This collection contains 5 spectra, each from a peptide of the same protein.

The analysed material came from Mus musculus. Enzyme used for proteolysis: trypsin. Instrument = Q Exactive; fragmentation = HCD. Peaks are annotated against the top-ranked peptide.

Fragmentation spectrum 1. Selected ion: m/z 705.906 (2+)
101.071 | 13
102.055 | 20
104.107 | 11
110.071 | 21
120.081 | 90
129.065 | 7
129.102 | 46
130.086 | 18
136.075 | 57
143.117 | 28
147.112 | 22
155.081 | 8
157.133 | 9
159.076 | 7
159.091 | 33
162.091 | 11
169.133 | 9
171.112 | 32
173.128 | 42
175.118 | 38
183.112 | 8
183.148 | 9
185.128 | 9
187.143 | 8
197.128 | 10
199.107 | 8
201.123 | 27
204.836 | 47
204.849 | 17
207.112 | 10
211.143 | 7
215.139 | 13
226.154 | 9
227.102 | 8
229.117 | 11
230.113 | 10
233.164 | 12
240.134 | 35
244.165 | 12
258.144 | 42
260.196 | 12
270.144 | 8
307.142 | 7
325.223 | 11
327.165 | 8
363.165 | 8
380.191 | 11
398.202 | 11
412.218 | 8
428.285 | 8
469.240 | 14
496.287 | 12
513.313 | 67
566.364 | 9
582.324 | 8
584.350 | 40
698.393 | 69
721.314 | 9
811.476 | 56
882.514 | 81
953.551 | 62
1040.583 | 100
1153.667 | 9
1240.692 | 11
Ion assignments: 175.118 y1 +R; 513.313 y4 +PIQ; 584.350 y5 +A; 698.393 y6 +N; 811.476 y7 +L; 882.514 y8 +A; 953.551 y9 +A; 1040.583 y10 +S; 1153.667 y11 +L; 1240.692 y12 +S; 171.112 b2 +GL; 258.144 b3 +S; 496.287 y4-NH3; 240.134 b3-H2O; 582.324 b7-H2O; 143.117 a2; 157.133 internal AL-CO; 159.076 internal SA; 173.128 internal LS-CO; 183.112 internal LS-H2O; 183.148 internal PI-CO; 185.128 internal AL; 201.123 internal LS; 211.143 internal PI; 230.113 internal SAA; 101.071 imm(Q)
Match: GLSLSAALNAPIQR (high)

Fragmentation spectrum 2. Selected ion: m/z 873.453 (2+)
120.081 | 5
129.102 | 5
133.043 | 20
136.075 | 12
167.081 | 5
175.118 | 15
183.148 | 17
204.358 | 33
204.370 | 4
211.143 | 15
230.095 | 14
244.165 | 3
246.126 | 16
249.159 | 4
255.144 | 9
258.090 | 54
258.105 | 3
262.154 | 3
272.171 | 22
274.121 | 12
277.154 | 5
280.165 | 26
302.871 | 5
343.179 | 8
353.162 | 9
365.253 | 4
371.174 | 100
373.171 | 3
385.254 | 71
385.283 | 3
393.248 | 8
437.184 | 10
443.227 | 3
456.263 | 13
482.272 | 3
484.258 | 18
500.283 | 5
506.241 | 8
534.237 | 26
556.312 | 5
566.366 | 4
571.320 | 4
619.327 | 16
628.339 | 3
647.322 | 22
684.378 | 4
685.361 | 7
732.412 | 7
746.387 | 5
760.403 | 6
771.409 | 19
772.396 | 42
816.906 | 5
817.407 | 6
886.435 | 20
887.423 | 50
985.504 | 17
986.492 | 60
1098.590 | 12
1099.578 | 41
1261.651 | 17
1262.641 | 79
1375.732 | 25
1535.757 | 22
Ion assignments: 175.118 y1 +R; 272.171 y2 +P; 385.254 y3 +L; 500.283 y4 +N[Deamidated]; 571.320 y5 +A; 628.339 y6 +G; 685.361 y7 +G; 772.396 y8 +S; 887.423 y9 +D; 986.492 y10 +V; 1099.578 y11 +L; 1262.641 y12 +Y; 1375.732 y13 +I; 1535.757 y14 +C[Carbamidomethyl]; 816.906 y15(2+) +P; 211.143 b2 +LP; 371.174 b3 +C[Carbamidomethyl]; 484.258 b4 +I; 647.322 b5 +Y; 760.403 b6 +L; 255.144 y2-NH3; 482.272 y4-H2O; 353.162 b3-H2O; 183.148 a2; 343.179 a3; 456.263 a4; 619.327 a5; 732.412 a6; 230.095 internal PC[Carbamidomethyl]-CO; 246.126 internal C[Carbamidomethyl]I-CO; 249.159 internal IY-CO; 258.090 internal PC[Carbamidomethyl]; 274.121 internal C[Carbamidomethyl]I; 277.154 internal IY; 437.184 internal C[Carbamidomethyl]IY; 534.237 internal PC[Carbamidomethyl]IY; 746.387 internal PC[Carbamidomethyl]IYLV; 133.043 imm(C(cam)); 136.075 imm(Y); 817.407 y15(2+)+i
Match: LPC[Carbamidomethyl]IYLVDSGGAN[Deamidated]LPR (fairly high)

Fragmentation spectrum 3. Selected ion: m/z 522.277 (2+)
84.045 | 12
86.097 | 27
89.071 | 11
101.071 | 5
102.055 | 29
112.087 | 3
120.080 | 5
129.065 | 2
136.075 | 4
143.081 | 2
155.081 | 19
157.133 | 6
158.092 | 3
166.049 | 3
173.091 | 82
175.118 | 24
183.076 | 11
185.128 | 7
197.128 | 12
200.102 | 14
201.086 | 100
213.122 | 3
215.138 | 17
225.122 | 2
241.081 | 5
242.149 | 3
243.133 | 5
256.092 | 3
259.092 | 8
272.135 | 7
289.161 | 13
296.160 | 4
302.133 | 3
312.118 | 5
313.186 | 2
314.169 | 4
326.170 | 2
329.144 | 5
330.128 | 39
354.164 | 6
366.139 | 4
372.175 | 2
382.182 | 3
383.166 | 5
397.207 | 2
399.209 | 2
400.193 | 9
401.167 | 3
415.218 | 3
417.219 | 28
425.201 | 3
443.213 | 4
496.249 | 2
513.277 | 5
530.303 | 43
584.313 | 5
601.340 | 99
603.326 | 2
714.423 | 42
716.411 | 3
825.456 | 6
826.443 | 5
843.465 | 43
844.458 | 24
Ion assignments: 175.118 y1 +R; 289.161 y2 +N; 417.219 y3 +Q; 530.303 y4 +L; 601.340 y5 +A; 714.423 y6 +I; 843.465 y7 +E; 201.086 b2 +AQ[Deamidated]; 330.128 b3 +E; 443.213 b4 +I; 158.092 y1-NH3; 272.135 y2-NH3; 399.209 y3-H2O; 400.193 y3-NH3; 584.313 y5-NH3; 825.456 y7-H2O; 826.443 y7-NH3; 183.076 b2-H2O; 312.118 b3-H2O; 425.201 b4-H2O; 173.091 a2; 302.133 a3; 415.218 a4; 157.133 internal IA-CO; 185.128 internal IA; 215.138 internal EI-CO; 225.122 internal EI-H2O; 241.081 internal Q[Deamidated]E-H2O; 242.149 internal LQ; 243.133 internal EI; 259.092 internal Q[Deamidated]E; 296.160 internal EIA-H2O; 313.186 internal ALQ; 314.169 internal EIA; 354.164 internal Q[Deamidated]EI-H2O; 372.175 internal Q[Deamidated]EI; 84.045 imm(E-H2O); 86.097 imm(L/I); 101.071 imm(Q); 102.055 imm(E); 112.087 imm(R-NH3)
Match: AQ[Deamidated]EIALQNR (high)

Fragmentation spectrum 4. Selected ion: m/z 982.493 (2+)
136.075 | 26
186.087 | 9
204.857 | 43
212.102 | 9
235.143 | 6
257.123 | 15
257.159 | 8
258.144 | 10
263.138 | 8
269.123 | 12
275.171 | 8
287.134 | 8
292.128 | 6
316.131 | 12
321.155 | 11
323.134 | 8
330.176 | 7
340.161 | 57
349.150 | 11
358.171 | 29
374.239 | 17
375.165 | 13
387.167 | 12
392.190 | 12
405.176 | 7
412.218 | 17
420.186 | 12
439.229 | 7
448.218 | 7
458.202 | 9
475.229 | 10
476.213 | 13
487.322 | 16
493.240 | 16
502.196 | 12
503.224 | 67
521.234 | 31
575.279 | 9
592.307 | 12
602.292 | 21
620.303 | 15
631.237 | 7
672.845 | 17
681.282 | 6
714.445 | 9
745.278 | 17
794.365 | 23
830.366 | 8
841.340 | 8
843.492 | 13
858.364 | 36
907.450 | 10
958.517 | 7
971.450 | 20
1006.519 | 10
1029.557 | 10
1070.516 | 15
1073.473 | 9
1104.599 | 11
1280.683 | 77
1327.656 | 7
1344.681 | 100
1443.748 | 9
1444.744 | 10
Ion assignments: 275.171 y2 +QK; 374.239 y3 +V; 487.322 y4 +I; 714.445 y6 +NI; 843.492 y7 +E; 958.517 y8 +D; 1029.557 y9 +A; 1344.681 y12 +PAM[Oxidation]; 672.845 y12(2+); 1443.748 y13 +V; 287.134 b4; 358.171 b5 +A; 521.234 b6 +Y; 620.303 b7 +V; 257.159 y2-H2O; 258.144 y2-NH3; 1280.683 y12-CH4SO; 1327.656 y12-NH3; 212.102 b3-H2O; 269.123 b4-H2O; 340.161 b5-H2O; 503.224 b6-H2O; 602.292 b7-H2O; 330.176 a5; 493.240 a6; 592.307 a7; 186.087 internal AGG; 235.143 internal YV-CO; 257.123 internal AGGA; 263.138 internal YV; 292.128 internal GAY; 316.131 internal PAM[Oxidation]; 349.150 internal GGAY; 387.167 internal PAM[Oxidation]A; 502.196 internal PAM[Oxidation]AD; 631.237 internal PAM[Oxidation]ADE; 136.075 imm(Y); 1444.744 y13+i
Match: TAGGAYVPAM[Oxidation]ADENIIVQK (fairly high) or TAGGAYVP[Oxidation]AMADENIIVQK (very low)
Localization is not certain.

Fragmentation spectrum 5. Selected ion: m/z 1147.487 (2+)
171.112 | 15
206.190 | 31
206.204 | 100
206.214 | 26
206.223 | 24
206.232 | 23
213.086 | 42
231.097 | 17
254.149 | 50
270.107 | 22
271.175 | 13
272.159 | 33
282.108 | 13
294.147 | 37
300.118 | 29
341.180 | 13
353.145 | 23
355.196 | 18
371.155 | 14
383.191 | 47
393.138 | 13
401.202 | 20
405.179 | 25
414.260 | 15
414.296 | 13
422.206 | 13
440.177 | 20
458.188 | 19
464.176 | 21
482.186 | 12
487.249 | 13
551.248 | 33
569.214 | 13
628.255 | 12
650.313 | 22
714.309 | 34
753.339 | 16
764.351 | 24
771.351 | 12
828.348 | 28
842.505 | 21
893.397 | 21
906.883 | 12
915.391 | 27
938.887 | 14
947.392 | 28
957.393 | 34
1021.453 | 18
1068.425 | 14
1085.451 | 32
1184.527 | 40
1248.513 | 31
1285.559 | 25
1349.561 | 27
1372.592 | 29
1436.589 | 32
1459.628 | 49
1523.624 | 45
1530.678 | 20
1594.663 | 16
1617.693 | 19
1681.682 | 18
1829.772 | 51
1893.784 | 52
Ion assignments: 294.147 y2 +M[Oxidation]K; 422.206 y3 +Q; 551.248 y4 +E; 714.309 y5 +Y; 828.348 y6 +N; 957.393 y7 +E; 1085.451 y8 +Q; 1248.513 y9 +Y; 1349.561 y10 +T; 1436.589 y11 +S; 1523.624 y12 +S; 1594.663 y13 +A; 1681.682 y14 +S; 1893.784 y16 +PD; 947.392 y16(2+); 171.112 b2 +LG; 272.159 b3 +T; 401.202 b4 +Q[Deamidated]; 771.351 b8; 405.179 y3-NH3; 487.249 y4-CH4SO; 650.313 y5-CH4SO; 764.351 y6-CH4SO; 893.397 y7-CH4SO; 1021.453 y8-CH4SO; 1068.425 y8-NH3; 1285.559 y10-CH4SO; 1372.592 y11-CH4SO; 1459.628 y12-CH4SO; 1617.693 y14-CH4SO; 1829.772 y16-CH4SO; 915.391 y16-CH4SO(2+); 254.149 b3-H2O; 383.191 b4-H2O; 753.339 b8-H2O; 213.086 internal PD; 231.097 internal TQ[Deamidated]; 282.108 internal PDS-H2O; 300.118 internal PDS; 371.155 internal PDSA; 458.188 internal PDSAS
Match: LGTQ[Deamidated]PDSASSTYQENYEQM[Oxidation]K (high)

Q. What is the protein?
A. Methylcrotonoyl-CoA carboxylase beta chain, mitochondrial (Mccc2, Q3ULD5).

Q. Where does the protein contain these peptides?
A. LGTQPDSASSTYQENYEQMK (31-50), AQEIALQNR (156-164), LPCIYLVDSGGANLPR (165-180), TAGGAYVPAMADENIIVQK (217-235), GLSLSAALNAPIQR (542-555).

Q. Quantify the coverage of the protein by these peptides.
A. Coverage: 78 of 563 residues, 14%.